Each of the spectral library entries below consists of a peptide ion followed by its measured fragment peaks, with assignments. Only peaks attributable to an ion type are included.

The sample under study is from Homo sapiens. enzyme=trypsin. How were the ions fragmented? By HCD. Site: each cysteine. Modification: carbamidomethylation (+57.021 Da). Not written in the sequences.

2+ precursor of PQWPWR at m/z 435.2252
158.092 5 y1-NH3
159.092 4 imm W
175.119 52 y1
198.124 8 a2
226.119 60 b2
284.139 16 internal WP
361.200 6 y2
412.197 6 b3
426.711 17 parent-NH3 2+
441.224 16 y3-NH3
458.251 65 y3
627.303 6 y4-NH3
644.331 100 y4
755.366 22 y5-NH3
772.389 42 y5
Probability correct: 0.99